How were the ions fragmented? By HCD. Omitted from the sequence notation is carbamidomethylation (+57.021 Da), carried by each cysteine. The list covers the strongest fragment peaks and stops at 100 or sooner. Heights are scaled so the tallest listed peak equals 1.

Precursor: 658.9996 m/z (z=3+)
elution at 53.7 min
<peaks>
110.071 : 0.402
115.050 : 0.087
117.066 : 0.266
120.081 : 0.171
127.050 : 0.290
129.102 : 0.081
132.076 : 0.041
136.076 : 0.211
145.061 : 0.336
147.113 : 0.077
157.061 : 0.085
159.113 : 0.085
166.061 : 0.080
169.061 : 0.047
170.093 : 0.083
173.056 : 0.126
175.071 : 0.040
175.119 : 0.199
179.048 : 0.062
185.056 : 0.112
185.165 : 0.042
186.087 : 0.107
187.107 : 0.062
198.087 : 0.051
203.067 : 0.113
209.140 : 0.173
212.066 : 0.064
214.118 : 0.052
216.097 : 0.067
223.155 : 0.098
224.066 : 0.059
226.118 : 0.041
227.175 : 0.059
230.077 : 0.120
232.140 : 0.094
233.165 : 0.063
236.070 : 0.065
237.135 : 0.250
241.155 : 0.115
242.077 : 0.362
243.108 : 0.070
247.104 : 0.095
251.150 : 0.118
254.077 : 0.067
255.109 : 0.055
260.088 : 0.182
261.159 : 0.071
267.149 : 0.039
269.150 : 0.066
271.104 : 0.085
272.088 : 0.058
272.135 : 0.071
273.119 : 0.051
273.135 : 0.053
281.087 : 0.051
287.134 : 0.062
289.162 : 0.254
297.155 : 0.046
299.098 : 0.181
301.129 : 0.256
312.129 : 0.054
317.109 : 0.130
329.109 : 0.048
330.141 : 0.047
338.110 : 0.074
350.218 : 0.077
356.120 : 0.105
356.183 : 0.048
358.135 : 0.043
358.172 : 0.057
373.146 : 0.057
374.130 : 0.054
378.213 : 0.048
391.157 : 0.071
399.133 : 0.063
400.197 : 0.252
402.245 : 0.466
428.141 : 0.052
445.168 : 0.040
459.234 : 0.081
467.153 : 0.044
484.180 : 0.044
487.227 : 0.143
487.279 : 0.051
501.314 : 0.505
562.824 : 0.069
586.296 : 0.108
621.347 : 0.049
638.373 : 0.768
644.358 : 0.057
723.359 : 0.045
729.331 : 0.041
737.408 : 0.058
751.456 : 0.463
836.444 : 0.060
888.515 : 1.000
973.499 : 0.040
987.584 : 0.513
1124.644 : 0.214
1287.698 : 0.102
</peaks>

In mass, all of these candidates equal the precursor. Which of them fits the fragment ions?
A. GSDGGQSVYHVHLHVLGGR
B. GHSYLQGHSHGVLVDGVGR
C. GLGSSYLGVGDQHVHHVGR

A = GSDGGQSVYHVHLHVLGGR. b and y ions that find a matching peak: 18 for A, 2 for B and 2 for C.

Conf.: firm, 99%
Peak labels: immonium H 110.07, int GG 115.05, a2+ 117.07, b2-H2O+ 127.05, immonium Y 136.08, b2+ 145.06, int SV-CO 159.11, int DG 173.06, int SD-CO 175.07, y1+ 175.12, int SD-H2O 185.06, int GQ 186.09, int SV 187.11, int QS-H2O 198.09, int SD 203.07, int HV-CO 209.14, int QS 216.10, int HL-CO 223.16, int DGG 230.08, y2+ 232.14, int HV 237.14, b3-H2O+ 242.08, int GGQ 243.11, int HL 251.15, int GQS-H2O 255.11, b3+ 260.09, y3-NH3+ 272.14, int GQS 273.12, int YH-CO 273.14, y3+ 289.16, b4-H2O+ 299.10, int YH 301.13, b4+ 317.11, int GGQS 330.14, int VHL 350.22, b5-H2O+ 356.12, int DGGQ 358.14, b5+ 374.13, int VYH 400.20, y4+ 402.25, b6-H2O+ 484.18, int SVYH 487.23, int HVHL 487.28, y5+ 501.31, y10++ 562.82, y6-NH3+ 621.35, y6+ 638.37, y11++ 644.36, b14-NH3++ 729.33, y13++ 737.41, y7+ 751.46, y8+ 888.52, y9+ 987.58, y10+ 1124.64, y11+ 1287.70